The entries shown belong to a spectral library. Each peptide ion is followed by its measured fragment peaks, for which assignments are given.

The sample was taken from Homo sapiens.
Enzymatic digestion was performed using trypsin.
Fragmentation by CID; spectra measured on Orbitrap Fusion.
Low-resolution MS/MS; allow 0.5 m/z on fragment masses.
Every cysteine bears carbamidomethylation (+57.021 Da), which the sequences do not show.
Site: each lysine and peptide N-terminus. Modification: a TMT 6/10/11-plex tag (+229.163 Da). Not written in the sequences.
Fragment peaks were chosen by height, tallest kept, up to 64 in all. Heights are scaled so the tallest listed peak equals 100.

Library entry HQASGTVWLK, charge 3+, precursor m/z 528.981
230.10 4
248.10 4
329.76 6
338.22 24 y3++
340.29 10
343.39 4
375.16 3
376.26 74 y1
377.29 4 y1 13C
384.06 3
387.68 4
397.22 18 b6-H2O++
406.28 14 b6++
411.17 4
432.75 7
433.67 7
439.13 4
441.78 11
446.04 5
446.77 77 b7-H2O++
451.01 3
455.79 74 b7++
471.98 3
489.32 46 y2
490.33 11 y2 13C
492.10 5
496.14 4
496.95 25
501.26 3
505.29 14
507.93 18
508.98 3
510.28 3 y7++
511.33 5
514.11 4
520.10 14
523.04 63 precursor-H2O+++
524.28 3
534.73 7
539.40 6
548.84 100 b8++
552.12 6
591.45 7
596.30 5
604.51 4
605.23 81 b9++
605.85 32
610.26 3
618.30 10
669.60 3
674.50 3
675.41 75 y3
676.39 16 y3 13C
686.25 5
714.49 5
715.34 4
716.29 7
774.47 4 y4
811.41 6 b6
838.44 3
901.42 4
902.45 4
910.39 18 b7
911.20 3 b7 13C
Estimated confidence: 99%

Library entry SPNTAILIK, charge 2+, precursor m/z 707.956
230.17 36
315.25 14
317.16 39 b1
343.24 35
376.25 71 y1
473.27 16
489.30 42 y2
530.35 19
536.77 100
602.45 84 y3
603.28 20 y3 13C
614.02 12
629.51 22
644.28 18
659.61 12
661.50 30
672.45 23
674.80 13
676.00 21
678.23 29
679.20 14
681.36 22
684.36 75
686.09 31
687.15 19
691.89 15
692.99 19
695.59 12
699.17 88 precursor-H2O++
700.17 25
700.78 12
701.54 38
715.52 29 y4
741.23 12
745.60 15
747.07 14
762.16 14
766.34 75
771.21 15
774.85 13
786.49 25 y5
791.01 11
792.32 12
808.82 15
813.49 49 b6
818.19 30
845.65 15
859.16 13
860.90 12
887.76 20
899.43 42
903.60 14
926.53 43 b7
988.35 15
1021.44 12
1039.58 45 b8
1072.52 79
1073.42 15
1098.66 81 y8
1185.70 15
1257.68 19
1258.67 27
1259.71 38
1260.76 33
Estimated confidence: 99%

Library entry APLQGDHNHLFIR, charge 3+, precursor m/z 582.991
230.10 9
300.78 14
376.25 12
400.08 9
412.73 13
433.19 13
450.92 13
460.60 9
468.80 31 y7++
473.20 8
474.28 16
504.24 18
511.36 18 b3
521.69 13
523.04 11
529.91 13
531.45 15
532.44 9
543.77 11
546.28 10
547.26 8
550.88 75
552.61 8
554.47 12
559.78 8
562.14 25
566.25 15
571.55 15
573.17 16
574.28 36
575.57 25
577.13 100 precursor-H2O+++
578.35 13
587.58 15
591.35 10
596.07 10
600.32 8 b9++
607.82 12
609.39 11
611.30 11
613.89 19
614.86 10
619.60 11
622.97 16
624.23 8
631.70 8
639.29 12 b4
651.89 9
656.63 12
657.30 13
658.30 11
667.44 9
681.69 8
685.43 18 y5
686.60 10 y5 13C
688.05 14
723.99 14 y12++
726.12 8
730.16 11
787.50 13
795.35 14
796.52 16
799.41 10 y6
811.47 24 b6
Estimated confidence: 99%

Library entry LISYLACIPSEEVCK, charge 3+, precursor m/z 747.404
230.17 10
376.22 18 y1
410.44 12
414.24 8
443.02 10
480.14 13
525.90 20 b7++
530.05 8
536.29 69 y2
537.19 39
539.26 100 y7++
542.24 12
582.30 43 b8++
606.21 8
628.33 21
629.41 13
635.35 19 y3
662.18 9
675.74 24 y9++
702.69 9
711.37 15 y10++
717.54 9
724.31 9
730.17 9
731.37 18
735.60 9
738.44 14
758.40 9
764.36 17 y4
767.67 9
774.42 11
787.23 16
803.45 29 b12++
817.56 10
819.41 21 b5
850.96 9
852.95 52 b13++
853.55 32
854.76 24
855.46 10
865.32 18
866.44 28
867.49 10
870.62 11
877.43 9
889.60 10
890.43 14 b6
891.40 15
924.26 9
959.47 10
1004.07 9
1018.41 9
1050.51 15 b7
1076.44 10
1077.43 85 y7
1078.40 28 y7 13C
1080.57 15
1150.52 15
1151.56 34
1163.60 97 b8
1164.59 30 b8 13C
1264.55 10
1336.64 13
1338.56 12
Estimated confidence: 99%